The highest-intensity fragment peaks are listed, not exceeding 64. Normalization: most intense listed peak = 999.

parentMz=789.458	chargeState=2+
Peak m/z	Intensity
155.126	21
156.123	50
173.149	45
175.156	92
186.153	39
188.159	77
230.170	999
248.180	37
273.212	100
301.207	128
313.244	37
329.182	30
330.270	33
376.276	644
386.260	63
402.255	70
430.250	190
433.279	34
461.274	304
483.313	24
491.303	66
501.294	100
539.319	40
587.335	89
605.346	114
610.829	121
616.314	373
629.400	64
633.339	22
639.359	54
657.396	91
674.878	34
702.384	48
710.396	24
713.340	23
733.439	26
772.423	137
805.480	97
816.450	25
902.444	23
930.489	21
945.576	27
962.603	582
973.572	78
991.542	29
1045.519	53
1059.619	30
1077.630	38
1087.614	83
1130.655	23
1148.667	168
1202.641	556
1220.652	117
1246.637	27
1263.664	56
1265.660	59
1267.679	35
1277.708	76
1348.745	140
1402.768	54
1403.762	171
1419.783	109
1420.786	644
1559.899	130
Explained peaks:
230.170 → whole tag
273.212 → a1+
301.207 → b1+
376.276 → y1+
402.255 → a2+
430.250 → b2+
491.303 → y2+
539.319 → y5++
587.335 → y3-H2O+
605.346 → y3+
616.314 → b4+
639.359 → y7++
945.576 → y4-NH3+
962.603 → y4+
973.572 → b5+
1059.619 → y5-H2O+
1077.630 → y5+
1087.614 → b6+
1130.655 → y6-H2O+
1148.667 → y6+
1202.641 → b7+
1277.708 → y7+
Best hit: (+229.16)-AEADK(+229.16)NDK(+229.16)
Confidence: 0.99
Close rivals: none found
Molecular formula: C59[13C]12H119N14[15N]3O22 | Share of listed intensity explained: 57% | Cleavages seen: 7 of 7 | Neutral mass: 1576.901 Da

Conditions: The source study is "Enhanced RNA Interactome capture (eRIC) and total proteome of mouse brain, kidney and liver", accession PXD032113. Species of origin: Mus musculus. Ex vivo enhanced RNA interactome capture (eRIC) was used to define the RNA-bound proteomes of mouse brain, kidney and liver, comparing UV-crosslinked organ cryosections with non-crosslinked controls and with the total proteome input. Digestion: trypsin. The mass spectrometer used for acquisition was Orbitrap Fusion Lumos.